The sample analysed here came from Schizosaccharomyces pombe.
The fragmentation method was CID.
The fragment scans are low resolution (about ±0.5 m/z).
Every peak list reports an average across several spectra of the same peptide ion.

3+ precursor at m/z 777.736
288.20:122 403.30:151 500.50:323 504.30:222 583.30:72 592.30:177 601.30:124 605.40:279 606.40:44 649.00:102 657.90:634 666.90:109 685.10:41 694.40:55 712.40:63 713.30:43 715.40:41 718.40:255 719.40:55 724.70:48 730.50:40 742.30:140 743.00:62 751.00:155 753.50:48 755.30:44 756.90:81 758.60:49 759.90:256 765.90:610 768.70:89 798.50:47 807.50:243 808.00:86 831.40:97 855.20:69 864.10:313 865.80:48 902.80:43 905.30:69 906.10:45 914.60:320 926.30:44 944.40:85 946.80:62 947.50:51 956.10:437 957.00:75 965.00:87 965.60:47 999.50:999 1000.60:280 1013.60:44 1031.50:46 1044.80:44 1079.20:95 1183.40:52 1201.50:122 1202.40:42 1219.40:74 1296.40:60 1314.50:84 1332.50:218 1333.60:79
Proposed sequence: EIDGGEETLSSTLPAIITTDLR
Assignment confidence: confident, 99%
Intensity explained: 70%
Backbone bonds with an ion: 12 of 21
Order taken from the database: E1-E6, E7-L9, S11-T12, A15-I16
Matched peaks:
- 288.20: y2+
- 403.30: y3+
- 504.30: y4+
- 605.40: y5+
- 718.40: y6+
- 999.50: y9+
- 500.50: y9++
- 694.40: y13++
- 601.30: b6+
- 944.40: b9+
- 1031.50: b10+
- 1219.40: b12+
- 1332.50: b13+
- 666.90: b13++
- 715.40: b14++
- 807.50: b16++
- 864.10: b17++
- 914.60: b18++
- 965.00: b19++
- 1079.20: b21++
- 583.30: b6-H2O+
- 712.40: b7-H2O+
- 1201.50: b12-H2O+
- 657.90: b13-H2O++
- 798.50: b16-H2O++
- 956.10: b19-H2O++
- 751.00: y14++ or b15++
- 831.40: b8+ or y7+
- 606.40: y5+ isotope
- 719.40: y6+ isotope
- 1000.60: y9+ isotope
- 1202.40: b12-H2O+ isotope
- 1333.60: b13+ isotope